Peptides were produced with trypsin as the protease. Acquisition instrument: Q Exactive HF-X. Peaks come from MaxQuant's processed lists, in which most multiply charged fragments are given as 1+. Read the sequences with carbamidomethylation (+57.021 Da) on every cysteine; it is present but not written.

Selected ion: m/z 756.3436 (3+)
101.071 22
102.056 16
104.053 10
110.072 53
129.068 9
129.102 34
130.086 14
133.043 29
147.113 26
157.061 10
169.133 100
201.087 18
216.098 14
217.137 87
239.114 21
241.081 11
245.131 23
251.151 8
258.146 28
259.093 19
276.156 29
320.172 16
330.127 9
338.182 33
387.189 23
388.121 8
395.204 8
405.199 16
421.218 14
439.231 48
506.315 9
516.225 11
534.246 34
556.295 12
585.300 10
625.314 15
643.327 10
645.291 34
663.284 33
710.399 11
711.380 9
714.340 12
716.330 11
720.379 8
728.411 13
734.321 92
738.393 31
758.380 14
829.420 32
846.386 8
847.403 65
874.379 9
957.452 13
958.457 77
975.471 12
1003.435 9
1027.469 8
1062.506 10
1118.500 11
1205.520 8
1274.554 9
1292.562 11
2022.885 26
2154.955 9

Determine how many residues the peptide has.
The peptide is 19 residues long.

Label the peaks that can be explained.
y1 +K = 147.113 | y2 +E = 276.156 | y3 +E = 405.199 | y4 +E = 534.246 | y5 +E = 663.284 | y6 +A = 734.321 | y7 +L = 847.403 | y8 +Q = 975.471 | y9 +S = 1062.506 | y17 = 2022.885 | b2 +LM = 245.131 | b5 +EDR = 645.291 | b6 +I = 758.380 | b7 +A = 829.420 | b8 +E = 958.457 | b9 +C = 1118.500 | b10 +S = 1205.520 | b11 +S = 1292.562 | y1-H2O = 129.102 | y1-NH3 = 130.086 | y2-H2O = 258.146 | y3-H2O = 387.189 | y4-H2O = 516.225 | y8-H2O = 957.452 | y17-NH3 2+ = 1003.435 | b11-H2O = 1274.554 | a2 = 217.137 | AE internal = 201.087 | SQ internal = 216.098 | EE-H2O internal = 241.081 | EE internal = 259.093 | AEE internal = 330.127 | Q immonium = 101.071 | E immonium = 102.056 | M immonium = 104.053 | C(cam) immonium = 133.043

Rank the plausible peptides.
LMEDRIAECSSQLAEEEEK, 99%

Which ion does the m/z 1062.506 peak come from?
The signal at m/z 1062.506 corresponds to y9, namely the last 9 residues (SQLAEEEEK), charge 1+.

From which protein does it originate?
Myosin-10 (Myh10, Q9JLT0), residues 1003 to 1021.

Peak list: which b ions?
b2, b5, b6, b7, b8, b9, b10 and b11.